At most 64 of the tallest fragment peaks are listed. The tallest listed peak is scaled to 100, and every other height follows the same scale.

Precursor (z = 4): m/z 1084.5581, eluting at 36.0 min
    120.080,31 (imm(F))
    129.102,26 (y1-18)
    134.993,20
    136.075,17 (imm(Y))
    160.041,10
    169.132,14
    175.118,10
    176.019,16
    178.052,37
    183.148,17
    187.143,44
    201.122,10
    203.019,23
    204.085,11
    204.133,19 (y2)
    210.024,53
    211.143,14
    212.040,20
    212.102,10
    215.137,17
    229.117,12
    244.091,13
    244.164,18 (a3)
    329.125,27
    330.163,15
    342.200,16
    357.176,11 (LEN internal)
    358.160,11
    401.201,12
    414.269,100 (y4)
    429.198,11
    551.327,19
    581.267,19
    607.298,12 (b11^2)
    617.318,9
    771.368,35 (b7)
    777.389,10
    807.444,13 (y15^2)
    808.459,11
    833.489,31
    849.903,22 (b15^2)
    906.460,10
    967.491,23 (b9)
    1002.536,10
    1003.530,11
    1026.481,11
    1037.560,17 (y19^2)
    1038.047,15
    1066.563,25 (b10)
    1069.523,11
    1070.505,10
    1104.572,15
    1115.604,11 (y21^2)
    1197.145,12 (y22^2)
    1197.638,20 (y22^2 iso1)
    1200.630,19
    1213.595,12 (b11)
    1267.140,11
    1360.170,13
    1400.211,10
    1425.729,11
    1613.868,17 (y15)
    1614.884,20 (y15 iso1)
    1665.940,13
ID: SAIRDNNPVVM(ox)LENELMYGVAFELPAEAQSKDFLIPIGK
P(correct): 0.90
Formula: C194H308N48O60S2; Monoisotopic mass: 4334.1967 Da; Matched intensity: 39%; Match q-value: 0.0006; Protein match: Pyruvate dehydrogenase E1 component subunit beta, mitochondrial (Pdhb, Q9D051); Residues: 189-227; Organism: Mus musculus; Precursor neutral mass: 4334.203 Da; Order not fixed by the main ion series: S1-N7, P8-V9, L12-E15, L16-M17, G19-V20, A21-L24, P25-I35, P36-I37, G38-K39

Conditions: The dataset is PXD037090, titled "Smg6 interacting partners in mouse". The material is from Mus musculus. Recorded for this sample: material: testis lysate; treatment: immunoprecipitation with anti-SMG7. Protease: trypsin. Spectra were acquired by HCD fragmentation; the instrument was LTQ Orbitrap Elite.